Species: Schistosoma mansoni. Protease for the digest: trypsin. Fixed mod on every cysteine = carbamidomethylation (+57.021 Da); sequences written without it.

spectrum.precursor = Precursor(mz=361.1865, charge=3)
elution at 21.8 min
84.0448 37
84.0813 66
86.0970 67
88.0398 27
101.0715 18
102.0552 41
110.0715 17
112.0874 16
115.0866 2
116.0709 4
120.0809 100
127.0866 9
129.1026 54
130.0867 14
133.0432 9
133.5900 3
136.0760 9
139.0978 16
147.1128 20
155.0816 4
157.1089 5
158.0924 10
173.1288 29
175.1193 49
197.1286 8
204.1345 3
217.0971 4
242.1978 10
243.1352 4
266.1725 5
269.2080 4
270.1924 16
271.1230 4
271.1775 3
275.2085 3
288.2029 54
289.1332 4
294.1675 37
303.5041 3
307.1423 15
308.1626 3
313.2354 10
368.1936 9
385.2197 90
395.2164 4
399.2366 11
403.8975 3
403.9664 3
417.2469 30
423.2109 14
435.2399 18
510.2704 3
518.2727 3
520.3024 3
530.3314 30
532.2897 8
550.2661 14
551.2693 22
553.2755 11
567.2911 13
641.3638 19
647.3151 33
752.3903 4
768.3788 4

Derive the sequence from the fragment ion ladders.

The precursor at m/z 361.1865, charge 3+, has a neutral mass of 1080.538 Da.

y ladder (C-terminus first), start = water + proton (19.018):
y1 147.1128: +128.0950 = K
y2 275.2085: +128.0957 = K
y3 435.2399: +160.0314 = C(+57.02)
y4 550.2661: +115.0262 = D
Taking the last y ion from MH+ leaves 531.28 = a stretch of undetermined residues

b ions read from the N-terminal end; the starting point is a proton (1.007):
b2 270.1924: +269.1851 = a gap that could be L/I + R
b3 385.2197: +115.0273 = D
b4 532.2897: +147.0700 = F
b5 647.3151: +115.0254 = D
From: last b ion; to: whole peptide (MH+ - H2O); difference: 416.22 = a stretch of undetermined residues

That gives <gap 269.1851>DFDCKK; these steps do not settle the rest.

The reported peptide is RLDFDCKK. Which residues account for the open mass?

269.1851: RL, 269.185 by calculation
Its calculated mass is 1080.539 Da, and the precursor gives 1080.538.

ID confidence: 99%
Annotated peaks: 120.08 is imm F, 385.22 is b3, 86.10 is imm L/I, 84.08 is imm K-NH3, 129.10 is y1-H2O, 647.32 is b5, 88.04 is imm D, 147.11 is y1, 435.24 is y3, 270.19 is b2, 112.09 is imm R-NH3, 550.27 is y4, 130.09 is y1-NH3, 242.20 is a2, 368.19 is b3-NH3, 133.04 is imm C(cam), 127.09 is b2-NH3++, 532.29 is b4, 275.21 is y2
Likely also present: RHEQLEIR, charge 3, m/z 360.87; its peaks: 175.12 is y1, 288.20 is y2, 294.17 is b2, 417.25 is y3, 423.21 is b3, 530.33 is y4, 551.27 is b4